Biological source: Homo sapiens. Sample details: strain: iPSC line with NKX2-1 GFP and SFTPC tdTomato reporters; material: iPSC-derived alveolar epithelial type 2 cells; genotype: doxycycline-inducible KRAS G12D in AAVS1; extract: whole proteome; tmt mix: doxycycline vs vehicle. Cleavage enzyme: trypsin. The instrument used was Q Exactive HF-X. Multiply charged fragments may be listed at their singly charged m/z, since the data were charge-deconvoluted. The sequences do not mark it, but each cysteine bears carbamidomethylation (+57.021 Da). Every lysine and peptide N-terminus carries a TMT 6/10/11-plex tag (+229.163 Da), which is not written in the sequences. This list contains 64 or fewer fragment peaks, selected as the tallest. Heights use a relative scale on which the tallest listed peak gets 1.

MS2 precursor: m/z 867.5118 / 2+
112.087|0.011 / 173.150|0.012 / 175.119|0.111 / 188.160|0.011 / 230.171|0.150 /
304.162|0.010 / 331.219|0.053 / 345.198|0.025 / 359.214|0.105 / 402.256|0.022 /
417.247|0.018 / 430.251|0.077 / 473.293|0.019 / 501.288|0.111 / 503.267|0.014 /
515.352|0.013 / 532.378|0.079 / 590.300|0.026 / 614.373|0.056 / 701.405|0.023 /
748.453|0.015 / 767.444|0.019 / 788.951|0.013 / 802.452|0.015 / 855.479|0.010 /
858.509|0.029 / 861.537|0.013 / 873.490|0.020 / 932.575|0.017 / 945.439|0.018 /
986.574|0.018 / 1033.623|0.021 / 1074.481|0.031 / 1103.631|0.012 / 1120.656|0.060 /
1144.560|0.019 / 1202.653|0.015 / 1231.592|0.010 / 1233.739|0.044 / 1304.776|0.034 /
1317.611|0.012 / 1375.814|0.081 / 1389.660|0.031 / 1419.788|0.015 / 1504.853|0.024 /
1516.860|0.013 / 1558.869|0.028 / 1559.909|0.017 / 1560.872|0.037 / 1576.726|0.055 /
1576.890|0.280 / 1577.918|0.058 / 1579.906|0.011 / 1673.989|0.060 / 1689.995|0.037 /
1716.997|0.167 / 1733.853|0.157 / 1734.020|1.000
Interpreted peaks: y1 = 175.119, y2 = 532.378, y4 = 748.453, y5 = 861.537, y6 = 932.575, y7 = 1033.623, y8 = 1120.656, y9 = 1233.739, y10 = 1304.776, y11 = 1375.814, b1 = 359.214, b2 = 430.251, b3 = 501.288, b4 = 614.373, b5 = 701.405, b6 = 802.452, b7 = 873.490, b8 = 986.574, b10 = 1202.653, b11 = 1559.909, y2-NH3 = 515.352, y8-NH3 = 1103.631, b7-H2O = 855.479, a1 = 331.219, a2 = 402.256, a3 = 473.293, precursor-H2O²⁺ = 858.509, precursor = 1734.020, imm(R-NH3) = 112.087, tag ion = 230.171
Candidate peptides: {"EAALSTALSEKR": "very high"}
Modifications: only the fixed ones | Elemental formula: C69[13C]8H134N18[15N]2O24 | Calculated monoisotopic mass: 1733.0089 Da | Precursor mass error: +0.1 ppm | Intensity explained: 65% | Bonds covered: 10 of 11 | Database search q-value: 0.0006 | Protein match: Prelamin-A/C (LMNA, P02545) | Residues: 145-156 | Species: Homo sapiens | Residues the ladder does not order: S9-E10